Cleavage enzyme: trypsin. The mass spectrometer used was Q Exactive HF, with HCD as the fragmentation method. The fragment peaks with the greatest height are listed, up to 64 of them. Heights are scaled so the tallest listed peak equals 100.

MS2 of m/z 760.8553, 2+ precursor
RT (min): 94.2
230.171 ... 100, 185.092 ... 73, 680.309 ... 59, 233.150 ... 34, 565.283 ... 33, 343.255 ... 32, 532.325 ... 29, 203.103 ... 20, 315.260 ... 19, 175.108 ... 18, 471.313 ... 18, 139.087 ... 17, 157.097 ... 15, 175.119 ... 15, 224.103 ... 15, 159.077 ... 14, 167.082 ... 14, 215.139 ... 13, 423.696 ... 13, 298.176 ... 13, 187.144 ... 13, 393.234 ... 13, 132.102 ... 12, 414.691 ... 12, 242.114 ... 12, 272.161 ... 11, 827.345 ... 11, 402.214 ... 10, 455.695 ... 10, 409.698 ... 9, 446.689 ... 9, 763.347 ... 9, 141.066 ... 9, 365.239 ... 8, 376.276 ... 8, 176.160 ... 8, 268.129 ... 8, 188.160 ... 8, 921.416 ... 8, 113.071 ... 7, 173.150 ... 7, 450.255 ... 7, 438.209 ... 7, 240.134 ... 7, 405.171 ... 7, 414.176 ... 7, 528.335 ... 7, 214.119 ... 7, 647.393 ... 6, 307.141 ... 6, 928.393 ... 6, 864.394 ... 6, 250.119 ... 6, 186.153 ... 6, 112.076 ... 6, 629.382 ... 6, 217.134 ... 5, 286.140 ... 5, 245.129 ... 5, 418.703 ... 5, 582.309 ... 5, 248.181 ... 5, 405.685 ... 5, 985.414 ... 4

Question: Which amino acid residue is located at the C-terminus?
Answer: Leucine or isoleucine, written L/I.

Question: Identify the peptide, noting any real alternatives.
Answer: [TMT6plex]-YGDDM[Oxidation]TGTTTTL
Probability correct: 99%
Not ruled out: none found

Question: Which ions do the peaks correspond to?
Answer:
m/z 132.102: y1
m/z 233.150: y2
m/z 393.234: b1
m/z 450.255: b2
m/z 565.283: b3
m/z 680.309: b4
m/z 827.345: b5
m/z 928.393: b6
m/z 985.414: b7
m/z 215.139: y2-H2O
m/z 763.347: b5-CH4SO
m/z 864.394: b6-CH4SO
m/z 921.416: b7-CH4SO
m/z 365.239: a1
m/z 230.171: tag ion

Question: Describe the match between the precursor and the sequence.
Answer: Calc. m/z 760.8530, error +3.0 ppm.

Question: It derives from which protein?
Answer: ferredoxin--NADP(+) reductase (EMIHUDRAFT_361737, R1FYC1), residues 162 to 173 (other genes whose proteins hold it: 6).

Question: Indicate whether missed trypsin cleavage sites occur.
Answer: The peptide contains none.